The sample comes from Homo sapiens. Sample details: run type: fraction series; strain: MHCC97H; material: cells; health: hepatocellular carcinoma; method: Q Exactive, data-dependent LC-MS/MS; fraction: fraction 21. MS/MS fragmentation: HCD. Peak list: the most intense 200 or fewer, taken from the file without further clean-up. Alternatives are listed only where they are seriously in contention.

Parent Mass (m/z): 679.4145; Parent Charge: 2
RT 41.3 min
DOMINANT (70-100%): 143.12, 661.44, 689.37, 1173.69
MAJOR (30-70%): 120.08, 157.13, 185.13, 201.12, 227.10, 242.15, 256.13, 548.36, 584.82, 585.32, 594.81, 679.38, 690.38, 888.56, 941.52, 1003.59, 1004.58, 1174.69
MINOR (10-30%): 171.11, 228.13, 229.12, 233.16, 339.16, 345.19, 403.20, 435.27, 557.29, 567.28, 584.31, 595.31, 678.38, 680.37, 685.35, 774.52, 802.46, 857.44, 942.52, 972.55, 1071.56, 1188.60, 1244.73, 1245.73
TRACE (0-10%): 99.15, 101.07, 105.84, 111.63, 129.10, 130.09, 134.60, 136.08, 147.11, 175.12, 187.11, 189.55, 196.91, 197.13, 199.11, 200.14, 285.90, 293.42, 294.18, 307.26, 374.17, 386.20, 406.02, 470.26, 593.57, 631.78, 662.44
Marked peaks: 175.12 [y1+ +R] | 435.27 [y3+ +FL] | 548.36 [y4+ +L] | 661.44 [y5+ +I] | 774.52 [y6+ +I] | 888.56 [y7+ +N] | 1003.59 [y8+ +D] | 1173.69 [y10+ +GL] | 1244.73 [y11+ +A] | 185.13 [b2+ +IA] | 242.15 [b3+ +G] | 470.26 [b5+ +LD] | 584.31 [b6+ +N] | 567.28 [b6-NH3+] | 157.13 [a2+] | 120.08 [imm F] | 1174.69 [y10+ isotope] | 1245.73 [y11+ isotope]
Peptide: IAGLDNIILFLR
Confidence in the match: 99%
Alternative assignments: none in contention
Mods: none; Elemental formula: C64H108N16O16; Monoisotopic mass: 1356.8129 Da; Bond coverage: 10 of 11; Protein match: LIM and calponin homology domains-containing protein 1 (LIMCH1, Q9UPQ0); Location: 76-87; Organism: Homo sapiens; Stretches of unproven order: F10-L11